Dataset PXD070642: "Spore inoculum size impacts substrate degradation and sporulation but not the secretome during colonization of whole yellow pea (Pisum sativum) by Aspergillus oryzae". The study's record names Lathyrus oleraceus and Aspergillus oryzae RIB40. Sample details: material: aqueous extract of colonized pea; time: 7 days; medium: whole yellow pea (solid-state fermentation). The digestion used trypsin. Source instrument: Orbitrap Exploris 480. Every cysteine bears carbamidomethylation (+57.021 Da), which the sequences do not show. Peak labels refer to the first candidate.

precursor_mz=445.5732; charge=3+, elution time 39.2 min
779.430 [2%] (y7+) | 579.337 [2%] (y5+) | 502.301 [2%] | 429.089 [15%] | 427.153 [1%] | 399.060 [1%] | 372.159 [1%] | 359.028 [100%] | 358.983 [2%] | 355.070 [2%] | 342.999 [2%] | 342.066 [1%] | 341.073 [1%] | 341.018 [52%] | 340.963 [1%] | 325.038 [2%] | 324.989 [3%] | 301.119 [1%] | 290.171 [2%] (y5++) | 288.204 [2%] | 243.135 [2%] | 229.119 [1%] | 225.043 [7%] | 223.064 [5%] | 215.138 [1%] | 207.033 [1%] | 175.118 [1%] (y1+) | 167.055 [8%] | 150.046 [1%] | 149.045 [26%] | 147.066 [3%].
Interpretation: EEVVVEAPLGHR
Match probability: 30%
Precursor neutral mass: 1333.698 Da